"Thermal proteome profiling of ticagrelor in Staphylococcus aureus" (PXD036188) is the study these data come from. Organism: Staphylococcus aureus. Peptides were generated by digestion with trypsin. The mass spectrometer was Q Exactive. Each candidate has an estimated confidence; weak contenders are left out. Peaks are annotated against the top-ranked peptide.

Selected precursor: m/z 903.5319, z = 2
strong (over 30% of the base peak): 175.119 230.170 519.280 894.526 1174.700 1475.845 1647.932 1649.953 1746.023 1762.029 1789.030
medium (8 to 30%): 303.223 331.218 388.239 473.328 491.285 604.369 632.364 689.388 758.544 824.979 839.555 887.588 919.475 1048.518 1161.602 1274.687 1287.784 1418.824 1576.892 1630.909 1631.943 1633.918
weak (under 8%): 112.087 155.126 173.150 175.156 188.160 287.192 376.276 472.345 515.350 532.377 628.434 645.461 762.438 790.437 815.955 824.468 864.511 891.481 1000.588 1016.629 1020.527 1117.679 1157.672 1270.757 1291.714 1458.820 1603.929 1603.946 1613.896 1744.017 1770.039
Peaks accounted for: 112.087 = imm(R-NH3) | 175.119 = y1 | 230.170 = tag ion | 303.223 = a1 | 331.218 = b1 | 388.239 = b2 | 491.285 = a3 | 515.350 = y2-NH3 | 519.280 = b3 | 532.377 = y2 | 604.369 = a4 | 628.434 = y3-NH3 | 632.364 = b4 | 645.461 = y3 | 689.388 = b5 | 758.544 = y4 | 762.438 = a6 | 790.437 = b6 | 887.588 = y5 | 891.481 = a7 | 894.526 = precursor-H2O(2+) | 919.475 = b7 | 1016.629 = y6 | 1020.527 = a8 | 1048.518 = b8 | 1117.679 = y7 | 1157.672 = y8-NH3 | 1161.602 = b9 | 1174.700 = y8 | 1270.757 = y9-NH3 | 1274.687 = b10 | 1287.784 = y9 | 1418.824 = y10 | 1458.820 = y11-NH3 | 1475.845 = y11 | 1603.946 = a11 | 1631.943 = b11
Interpretation: [TMT6plex]-TGMLGTEEIIK[TMT6plex]R
Chance of being right: 0.99
Calculated mass: 1805.0487 Da; Mass error: +0.3 ppm; Explained intensity: 59%; Bond coverage: 11 of 11; Measured neutral mass: 1805.049 Da; Residues whose order the peaks leave open: none